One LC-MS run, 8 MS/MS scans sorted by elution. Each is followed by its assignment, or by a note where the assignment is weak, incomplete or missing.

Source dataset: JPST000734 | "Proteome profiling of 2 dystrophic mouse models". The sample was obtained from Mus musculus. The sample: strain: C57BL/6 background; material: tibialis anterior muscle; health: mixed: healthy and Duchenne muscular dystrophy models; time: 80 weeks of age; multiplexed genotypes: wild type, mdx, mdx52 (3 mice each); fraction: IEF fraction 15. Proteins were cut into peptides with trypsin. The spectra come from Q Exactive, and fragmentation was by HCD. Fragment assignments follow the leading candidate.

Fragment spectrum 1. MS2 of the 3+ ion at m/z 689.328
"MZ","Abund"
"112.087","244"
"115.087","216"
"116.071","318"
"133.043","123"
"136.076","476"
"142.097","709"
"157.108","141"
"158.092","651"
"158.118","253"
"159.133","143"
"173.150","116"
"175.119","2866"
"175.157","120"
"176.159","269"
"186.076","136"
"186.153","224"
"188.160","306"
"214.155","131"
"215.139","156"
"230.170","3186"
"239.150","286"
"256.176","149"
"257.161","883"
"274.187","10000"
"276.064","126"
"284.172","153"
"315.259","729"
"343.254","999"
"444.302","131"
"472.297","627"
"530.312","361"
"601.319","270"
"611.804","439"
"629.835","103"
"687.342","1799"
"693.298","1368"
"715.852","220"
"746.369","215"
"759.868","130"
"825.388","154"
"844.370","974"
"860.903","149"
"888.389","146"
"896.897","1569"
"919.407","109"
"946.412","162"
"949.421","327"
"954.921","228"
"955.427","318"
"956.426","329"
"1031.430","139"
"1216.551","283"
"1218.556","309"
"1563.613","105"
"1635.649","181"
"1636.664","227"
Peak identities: immonium R-NH3 at 112.087; immonium C(cam) at 133.043; y1-H2O at 157.108; y1-NH3 at 158.092; y1 at 175.119; tag ion at 230.170; y2-H2O at 256.176; y2-NH3 at 257.161; y2 at 274.187; int(C(+57.02)D) at 276.064; a1 at 315.259; b1 at 343.254; a2 at 444.302; b2 at 472.297; int(DK(+229.16)G) at 530.312; b6^2 at 601.319; y9^2 at 611.804; b7^2 at 629.835; b8^2 at 687.342; y6 at 693.298; b9^2 at 715.852; b5 at 844.370; b12-NH3^2 at 888.389; b12^2 at 896.897
Peptide call: (+229.16)-IEC(+57.02)D(-18.01)DK(+229.16)GDGSC(+57.02)DVR
Estimated confidence: 45%
Close rivals: (+229.16)-IEC(+57.02)DD(-18.01)K(+229.16)GDGSC(+57.02)DVR, probability 45%

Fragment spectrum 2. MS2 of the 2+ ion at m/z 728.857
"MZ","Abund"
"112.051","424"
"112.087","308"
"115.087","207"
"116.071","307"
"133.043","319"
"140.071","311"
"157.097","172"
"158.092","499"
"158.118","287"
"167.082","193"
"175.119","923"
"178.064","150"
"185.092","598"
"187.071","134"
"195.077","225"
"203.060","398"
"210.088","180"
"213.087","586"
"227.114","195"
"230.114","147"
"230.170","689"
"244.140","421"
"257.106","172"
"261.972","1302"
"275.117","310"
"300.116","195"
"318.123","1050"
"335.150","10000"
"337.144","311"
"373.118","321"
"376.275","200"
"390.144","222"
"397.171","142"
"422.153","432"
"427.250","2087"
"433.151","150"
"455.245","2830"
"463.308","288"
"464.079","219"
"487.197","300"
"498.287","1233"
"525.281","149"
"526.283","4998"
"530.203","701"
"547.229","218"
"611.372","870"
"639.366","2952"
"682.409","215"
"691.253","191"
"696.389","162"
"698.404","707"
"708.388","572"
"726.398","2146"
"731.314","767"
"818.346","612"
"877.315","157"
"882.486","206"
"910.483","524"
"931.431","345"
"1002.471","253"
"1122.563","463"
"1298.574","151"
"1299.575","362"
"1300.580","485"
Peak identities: immonium R-NH3 at 112.087; immonium C(cam) at 133.043; int(SP-CO) at 157.097; y1-NH3 at 158.092; int(SP-H2O) at 167.082; y1 at 175.119; int(SP) at 185.092; int(PD) at 213.087; tag ion at 230.170; int(SPD) at 300.116; y2-NH3 at 318.123; y2 at 335.150; int(PDC(+57.02)) at 373.118; int(PSPD) at 397.171; a3 at 427.250; y3-NH3 at 433.151; b3 at 455.245; a4 at 498.287; b4 at 526.283; y4-NH3 at 530.203; y4 at 547.229; a5 at 611.372; b5 at 639.366; a6 at 698.404; b6-H2O at 708.388; b6 at 726.398; y6 at 731.314; y7 at 818.346; a8 at 882.486; b8 at 910.483; y8 at 931.431; y9 at 1002.471; b10 at 1122.563
Peptide call: (+229.16)-D(-18.01)GAALSPSPDC(+57.02)R
Estimated confidence: 85%

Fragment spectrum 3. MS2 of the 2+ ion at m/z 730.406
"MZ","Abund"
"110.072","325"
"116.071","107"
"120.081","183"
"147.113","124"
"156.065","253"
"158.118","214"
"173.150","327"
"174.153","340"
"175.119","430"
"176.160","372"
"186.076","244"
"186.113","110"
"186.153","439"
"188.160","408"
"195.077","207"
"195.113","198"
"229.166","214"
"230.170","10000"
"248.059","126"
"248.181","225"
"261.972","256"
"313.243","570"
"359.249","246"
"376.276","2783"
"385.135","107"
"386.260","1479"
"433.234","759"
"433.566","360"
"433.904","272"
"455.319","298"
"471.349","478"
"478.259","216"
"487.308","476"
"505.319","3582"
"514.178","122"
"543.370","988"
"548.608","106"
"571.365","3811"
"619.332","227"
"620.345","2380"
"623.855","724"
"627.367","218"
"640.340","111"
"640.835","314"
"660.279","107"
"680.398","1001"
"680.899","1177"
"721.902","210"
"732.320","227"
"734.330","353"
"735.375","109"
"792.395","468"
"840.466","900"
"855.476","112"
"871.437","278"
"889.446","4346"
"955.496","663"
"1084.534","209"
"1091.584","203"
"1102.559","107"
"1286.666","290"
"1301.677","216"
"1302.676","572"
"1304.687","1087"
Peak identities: tag ion at 230.170; y1-NH3 at 359.249; y1 at 376.276; int(PGDD) at 385.135; y2-H2O at 487.308; y2 at 505.319; int(PGDDE) at 514.178; a2 at 543.370; b2 at 571.365; y3 at 620.345; y4 at 735.375; y5 at 792.395; b5 at 840.466; y6-H2O at 871.437; y6 at 889.446; b6 at 955.496; b7 at 1084.534
Peptide call: (+229.16)-IK(+100.02)PGDDEK(+229.16)
Estimated confidence: 90%

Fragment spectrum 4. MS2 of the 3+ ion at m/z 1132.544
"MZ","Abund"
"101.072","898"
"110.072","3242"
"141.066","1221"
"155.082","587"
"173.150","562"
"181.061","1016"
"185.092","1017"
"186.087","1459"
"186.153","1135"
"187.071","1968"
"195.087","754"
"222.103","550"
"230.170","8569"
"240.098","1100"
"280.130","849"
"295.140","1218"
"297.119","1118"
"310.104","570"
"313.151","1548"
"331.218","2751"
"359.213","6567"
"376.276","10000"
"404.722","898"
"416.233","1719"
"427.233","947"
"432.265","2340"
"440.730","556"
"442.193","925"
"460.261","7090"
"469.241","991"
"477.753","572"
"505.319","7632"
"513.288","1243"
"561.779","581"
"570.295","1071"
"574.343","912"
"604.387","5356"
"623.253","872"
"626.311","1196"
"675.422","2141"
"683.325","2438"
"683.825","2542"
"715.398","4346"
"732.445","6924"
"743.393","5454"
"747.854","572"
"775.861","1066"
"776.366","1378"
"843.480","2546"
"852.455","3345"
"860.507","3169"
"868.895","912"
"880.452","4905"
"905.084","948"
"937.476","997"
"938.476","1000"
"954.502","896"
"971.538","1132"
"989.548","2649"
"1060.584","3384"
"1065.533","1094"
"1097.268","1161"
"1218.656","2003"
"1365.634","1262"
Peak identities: immonium Q at 101.072; immonium H at 110.072; int(GP) at 155.082; int(PS) at 185.092; int(GQ) at 186.087; int(Q(+0.98)G) at 187.071; int(HG) at 195.087; tag ion at 230.170; int(PSQ-H2O) at 295.140; int(PSQ) at 313.151; a1 at 331.218; b1 at 359.213; y1 at 376.276; a2 at 432.265; b5^2 at 440.730; int(PSQE) at 442.193; b2 at 460.261; b6^2 at 469.241; y2 at 505.319; b8^2 at 561.779; y3 at 604.387; y4 at 675.422; b10^2 at 683.325; b10^2 13C at 683.825; a4 at 715.398; y5 at 732.445; b4 at 743.393; y6-NH3 at 843.480; a5 at 852.455; y6 at 860.507; b14^2 at 868.895; b5 at 880.452; b6 at 937.476; b6 13C at 938.476; y7-H2O at 971.538; y7 at 989.548; y8 at 1060.584; b7 at 1065.533; y10 at 1218.656; b10 at 1365.634
Peptide call: (+229.16)-ETPWHGQGQDQ(+0.98)GQGPSQESAAEQGAVEK(+229.16)
Estimated confidence: 55%
Close rivals: (+229.16)-ETPWHGQGQDQGQ(+0.98)GPSQESAAEQGAVEK(+229.16), probability 35%

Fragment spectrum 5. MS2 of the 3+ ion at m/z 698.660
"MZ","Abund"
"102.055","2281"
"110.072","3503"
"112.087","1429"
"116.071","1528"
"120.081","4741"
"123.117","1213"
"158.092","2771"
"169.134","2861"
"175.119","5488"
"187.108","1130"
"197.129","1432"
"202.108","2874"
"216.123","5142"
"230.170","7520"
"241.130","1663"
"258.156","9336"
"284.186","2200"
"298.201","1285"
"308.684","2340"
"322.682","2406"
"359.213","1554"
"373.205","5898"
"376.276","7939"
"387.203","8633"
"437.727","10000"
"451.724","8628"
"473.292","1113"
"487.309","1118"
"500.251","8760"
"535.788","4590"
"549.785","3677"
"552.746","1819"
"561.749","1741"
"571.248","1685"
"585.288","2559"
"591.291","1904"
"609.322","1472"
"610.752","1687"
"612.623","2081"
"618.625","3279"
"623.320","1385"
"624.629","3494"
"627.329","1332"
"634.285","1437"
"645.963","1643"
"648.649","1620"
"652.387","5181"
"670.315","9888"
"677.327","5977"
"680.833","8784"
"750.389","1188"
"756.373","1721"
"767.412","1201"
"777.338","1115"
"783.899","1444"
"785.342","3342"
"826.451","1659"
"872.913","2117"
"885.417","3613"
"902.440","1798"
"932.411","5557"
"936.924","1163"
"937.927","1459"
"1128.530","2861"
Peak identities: immonium E at 102.055; immonium R-NH3 at 112.087; immonium F at 120.081; y1-NH3 at 158.092; y1 at 175.119; tag ion at 230.170; y2-CH4SO at 258.156; b3^2 at 322.682; b1 at 359.213; b4^2 at 387.203; b5^2 at 451.724; b6^2 at 500.251; b7^2 at 549.785; y5-CH4SO at 571.248; b8^2 at 623.320; b3-NH3 at 627.329; y6-CH4SO at 670.315; prec-CH4SO^3 at 677.327; b9^2 at 680.833; b4-NH3 at 756.373; y7-CH4SO at 785.342; b5-NH3 at 885.417; b5 at 902.440; y8-CH4SO at 932.411; y10-CH4SO at 1128.530
Peptide call: (+229.16)-EREEEPVFDVD(-18.01)SEM(+15.99)R
Estimated confidence: 55%
Close rivals: (+229.16)-EREEEPVFDVDS(-18.01)EM(+15.99)R, probability 20%; (+229.16)-EREEEPVFDVDSE(-18.01)M(+15.99)R, probability 10%

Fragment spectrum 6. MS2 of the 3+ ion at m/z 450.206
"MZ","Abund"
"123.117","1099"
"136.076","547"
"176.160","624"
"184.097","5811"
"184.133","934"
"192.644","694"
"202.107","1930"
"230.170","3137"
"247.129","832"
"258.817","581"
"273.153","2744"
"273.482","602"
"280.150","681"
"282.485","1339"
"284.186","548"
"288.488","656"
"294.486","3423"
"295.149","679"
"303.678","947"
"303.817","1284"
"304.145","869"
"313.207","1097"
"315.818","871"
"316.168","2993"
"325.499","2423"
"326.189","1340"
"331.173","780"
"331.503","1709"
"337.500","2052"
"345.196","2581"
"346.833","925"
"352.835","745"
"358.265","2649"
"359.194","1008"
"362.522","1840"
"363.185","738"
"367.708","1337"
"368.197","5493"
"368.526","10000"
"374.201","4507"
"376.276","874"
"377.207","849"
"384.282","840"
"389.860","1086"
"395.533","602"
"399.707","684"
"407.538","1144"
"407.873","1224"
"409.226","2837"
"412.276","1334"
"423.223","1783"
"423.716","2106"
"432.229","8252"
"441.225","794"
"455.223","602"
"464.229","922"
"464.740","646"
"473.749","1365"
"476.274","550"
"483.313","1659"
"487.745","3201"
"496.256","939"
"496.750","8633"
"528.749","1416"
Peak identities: nothing assigned
Peptide call: none found

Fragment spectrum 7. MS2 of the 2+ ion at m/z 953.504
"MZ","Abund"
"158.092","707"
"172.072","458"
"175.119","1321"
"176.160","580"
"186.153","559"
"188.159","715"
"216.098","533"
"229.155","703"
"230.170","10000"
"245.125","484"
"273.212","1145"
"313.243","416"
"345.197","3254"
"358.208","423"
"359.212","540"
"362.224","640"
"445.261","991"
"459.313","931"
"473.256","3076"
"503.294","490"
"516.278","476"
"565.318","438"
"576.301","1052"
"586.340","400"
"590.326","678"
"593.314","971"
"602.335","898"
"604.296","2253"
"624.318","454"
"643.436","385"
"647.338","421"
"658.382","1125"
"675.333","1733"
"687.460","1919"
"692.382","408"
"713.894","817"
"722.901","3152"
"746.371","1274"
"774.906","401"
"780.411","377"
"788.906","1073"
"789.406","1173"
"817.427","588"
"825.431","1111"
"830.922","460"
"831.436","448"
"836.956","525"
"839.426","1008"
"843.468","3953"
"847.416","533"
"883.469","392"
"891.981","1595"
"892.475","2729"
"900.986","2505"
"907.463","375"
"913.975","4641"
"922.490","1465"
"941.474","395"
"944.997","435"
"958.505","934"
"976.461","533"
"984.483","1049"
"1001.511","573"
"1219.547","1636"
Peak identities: y2 at 229.155; tag ion at 230.170; b1 at 345.197; a2 at 445.261; b2 at 473.256; a3 at 576.301; b3 at 604.296; a4 at 647.338; b4 at 675.333; y4 at 687.460; b5 at 746.371; b10^2 at 788.906; b10^2 13C at 789.406; b11-NH3^2 at 830.922; b11^2 at 839.426; b6 at 847.416; prec-NH3^2 at 944.997; b7 at 976.461; b9 at 1219.547
Peptide call: (+229.16)-DQMAATEQDK(+229.16)TPL
Estimated confidence: 99%

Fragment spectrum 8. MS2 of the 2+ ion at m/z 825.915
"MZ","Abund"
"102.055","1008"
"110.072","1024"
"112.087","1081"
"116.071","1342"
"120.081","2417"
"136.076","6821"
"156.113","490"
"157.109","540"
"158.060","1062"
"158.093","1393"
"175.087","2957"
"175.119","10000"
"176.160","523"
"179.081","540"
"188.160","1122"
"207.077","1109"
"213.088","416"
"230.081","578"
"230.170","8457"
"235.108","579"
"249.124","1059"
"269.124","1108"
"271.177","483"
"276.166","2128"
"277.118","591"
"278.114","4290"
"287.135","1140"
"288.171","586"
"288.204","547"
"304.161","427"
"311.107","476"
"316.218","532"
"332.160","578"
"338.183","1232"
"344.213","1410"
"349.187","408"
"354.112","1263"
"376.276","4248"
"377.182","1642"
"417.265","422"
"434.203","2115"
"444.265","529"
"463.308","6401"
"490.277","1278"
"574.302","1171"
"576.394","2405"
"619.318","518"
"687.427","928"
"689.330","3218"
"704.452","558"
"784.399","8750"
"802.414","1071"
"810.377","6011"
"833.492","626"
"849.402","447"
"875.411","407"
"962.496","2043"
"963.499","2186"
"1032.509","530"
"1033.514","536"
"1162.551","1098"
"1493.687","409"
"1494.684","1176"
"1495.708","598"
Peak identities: immonium E at 102.055; immonium R-NH3 at 112.087; y1-H2O at 157.109; y1-NH3 at 158.093; y1 at 175.119; tag ion at 230.170; y2-NH3 at 271.177; y2 at 288.204; a1 at 316.218; b1 at 344.213; a2 at 417.265; y3 at 490.277; b3 at 574.302; y4 at 619.318; b4 at 689.330; b5-H2O at 784.399; b5 at 802.414; y6 at 849.402; y7 at 962.496; y7 13C at 963.499; b7 at 1032.509; b7 13C at 1033.514
Peptide call: (+229.16)-NTEDLTEEW(+15.99)LR
Estimated confidence: 90%